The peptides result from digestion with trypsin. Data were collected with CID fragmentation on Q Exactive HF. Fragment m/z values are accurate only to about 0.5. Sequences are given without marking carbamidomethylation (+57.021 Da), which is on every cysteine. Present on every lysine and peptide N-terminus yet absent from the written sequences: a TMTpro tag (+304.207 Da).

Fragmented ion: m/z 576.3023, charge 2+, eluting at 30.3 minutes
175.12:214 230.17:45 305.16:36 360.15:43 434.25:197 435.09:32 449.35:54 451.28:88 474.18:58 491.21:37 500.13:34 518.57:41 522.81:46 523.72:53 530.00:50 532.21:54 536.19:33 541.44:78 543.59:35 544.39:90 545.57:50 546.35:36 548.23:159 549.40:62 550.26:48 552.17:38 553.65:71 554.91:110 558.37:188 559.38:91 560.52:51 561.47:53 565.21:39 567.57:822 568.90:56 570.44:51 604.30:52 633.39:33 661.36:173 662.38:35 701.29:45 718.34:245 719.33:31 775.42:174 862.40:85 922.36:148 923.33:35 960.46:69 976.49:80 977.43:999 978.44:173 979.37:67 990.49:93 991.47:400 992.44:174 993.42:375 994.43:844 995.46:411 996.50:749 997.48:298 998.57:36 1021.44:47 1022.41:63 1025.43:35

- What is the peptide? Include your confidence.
  1) ENLNSDR, probability 99%

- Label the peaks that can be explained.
  175.12 y1, 491.21 y4, 604.30 y5, 718.34 y6, 434.25 b1, 548.23 b2, 661.36 b3, 775.42 b4, 862.40 b5, 977.43 b6, 360.15 y3-NH3, 474.18 y4-NH3, 701.29 y6-NH3, 960.46 b6-NH3, 633.39 a3, 567.57 prec-H2O++, 435.09 b1 13C, 549.40 b2 13C, 662.38 b3 13C, 719.33 y6 13C, 978.44 b6 13C

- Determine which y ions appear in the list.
  y1, y4, y5 and y6.